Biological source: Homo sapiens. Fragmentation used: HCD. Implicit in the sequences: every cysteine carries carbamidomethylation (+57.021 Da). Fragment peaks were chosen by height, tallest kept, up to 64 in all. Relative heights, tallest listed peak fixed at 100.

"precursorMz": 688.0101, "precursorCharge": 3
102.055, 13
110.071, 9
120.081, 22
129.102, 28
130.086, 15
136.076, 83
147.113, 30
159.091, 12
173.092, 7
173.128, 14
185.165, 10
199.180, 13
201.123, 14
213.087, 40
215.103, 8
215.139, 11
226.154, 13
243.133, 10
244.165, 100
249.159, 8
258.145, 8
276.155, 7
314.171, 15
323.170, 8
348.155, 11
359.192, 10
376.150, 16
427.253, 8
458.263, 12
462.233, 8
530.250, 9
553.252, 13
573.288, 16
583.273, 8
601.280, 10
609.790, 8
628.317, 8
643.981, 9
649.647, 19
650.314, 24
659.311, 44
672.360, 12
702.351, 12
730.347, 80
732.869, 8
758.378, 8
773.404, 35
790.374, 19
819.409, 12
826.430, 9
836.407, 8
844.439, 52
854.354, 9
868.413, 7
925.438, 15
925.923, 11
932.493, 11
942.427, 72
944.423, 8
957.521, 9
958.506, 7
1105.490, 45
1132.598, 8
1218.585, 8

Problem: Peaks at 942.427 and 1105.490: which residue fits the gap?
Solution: gap=163.063; residue=tyrosine (Y); residue mass=163.063

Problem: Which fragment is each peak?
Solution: imm(E) 102.055, y(1)-H2O 129.102, y(1)-NH3 130.086, imm(Y) 136.076, y(1) 147.113, internal AT 173.092, internal TV-CO 173.128, internal TV 201.123, internal PD 213.087, internal VD 215.103, y(2)-H2O 226.154, y(2) 244.165, internal VDV 314.171, y(3) 359.192, internal PDY 376.150, y(4) 458.263, b(10)^2 553.252, y(5) 573.288, b(11)-NH3^2 601.280, b(11)^2 609.790, b(6) 659.311, y(6) 672.360, y(13)^2 702.351, b(7) 730.347, y(7) 773.404, y(8)-H2O 826.430, y(8) 844.439, b(9) 942.427, y(9) 957.521, b(10) 1105.490, b(11) 1218.585

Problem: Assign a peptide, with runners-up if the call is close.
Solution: RNTGTEAPDYLATVDVDPK
Confidence: 0.99

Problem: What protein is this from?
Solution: Methanethiol oxidase (SELENBP1, Q13228), residues 34 to 52.

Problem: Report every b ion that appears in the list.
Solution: b6, b7, b9, b10 and b11.

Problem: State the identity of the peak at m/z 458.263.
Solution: m/z: 458.263 | Ion: y(4) | Description: the last 4 residues (VDPK), charge 1+

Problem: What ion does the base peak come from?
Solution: Assignment for m/z 244.165: y(2), i.e. the last 2 residues (PK), charge 1+.